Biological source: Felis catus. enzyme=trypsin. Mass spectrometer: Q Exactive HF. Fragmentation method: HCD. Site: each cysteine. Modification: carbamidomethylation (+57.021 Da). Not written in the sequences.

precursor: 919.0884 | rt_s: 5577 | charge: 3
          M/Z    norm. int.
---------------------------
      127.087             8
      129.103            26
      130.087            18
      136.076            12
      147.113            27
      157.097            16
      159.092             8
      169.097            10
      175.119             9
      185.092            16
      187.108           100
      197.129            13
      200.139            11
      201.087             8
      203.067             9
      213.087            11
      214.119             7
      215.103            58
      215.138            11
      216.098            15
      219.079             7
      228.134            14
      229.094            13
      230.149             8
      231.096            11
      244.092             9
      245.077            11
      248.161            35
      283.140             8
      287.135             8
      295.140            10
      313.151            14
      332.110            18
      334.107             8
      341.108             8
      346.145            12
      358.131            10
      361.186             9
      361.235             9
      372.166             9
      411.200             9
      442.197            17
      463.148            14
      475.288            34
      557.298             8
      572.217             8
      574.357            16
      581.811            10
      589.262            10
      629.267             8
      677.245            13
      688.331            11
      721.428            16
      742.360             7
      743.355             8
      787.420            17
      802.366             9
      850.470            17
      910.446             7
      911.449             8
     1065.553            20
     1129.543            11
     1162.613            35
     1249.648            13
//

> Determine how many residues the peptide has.
Its length is 24 residues.

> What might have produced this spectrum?
DVMSDEINNEETESPSQEFVNITK (confidence 0.99)

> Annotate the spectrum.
{"147.11": "y1+", "248.16": "y2+", "475.29": "y4+", "574.36": "y5+", "721.43": "y6+", "850.47": "y7+", "1065.55": "y9+", "1162.61": "y10+", "581.81": "y10++", "1249.65": "y11+", "215.10": "b2+", "346.15": "b3+", "677.25": "b6+", "129.10": "y1-H2O+", "130.09": "y1-NH3+", "230.15": "y2-H2O+", "187.11": "a2+", "157.10": "internal-SP-CO", "185.09": "internal-SP", "197.13": "internal-IT-H2O", "200.14": "internal-IN-CO", "203.07": "internal-SD", "213.09": "internal-ET-H2O", "214.12": "internal-VN", "215.14": "internal-IT", "216.10": "internal-SQ", "219.08": "internal-MS", "228.13": "internal-IN", "229.09": "internal-NN", "231.10": "internal-ET", "244.09": "internal-NE", "245.08": "internal-DE", "295.14": "internal-PSQ-H2O", "313.15": "internal-PSQ", "332.11": "internal-SDE", "334.11": "internal-MSD", "361.19": "internal-FVN", "442.20": "internal-PSQE", "463.15": "internal-MSDE", "589.26": "internal-PSQEF", "688.33": "internal-PSQEFV"}

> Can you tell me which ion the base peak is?
m/z 187.108 represents a2+, namely the first 2 residues (DV), charge 1+, minus CO.

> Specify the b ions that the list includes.
b2, b3 and b6.

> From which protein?
Microtubule associated protein 1B (MAP1B, A0ABI7Y8G7), residues 1141 to 1164.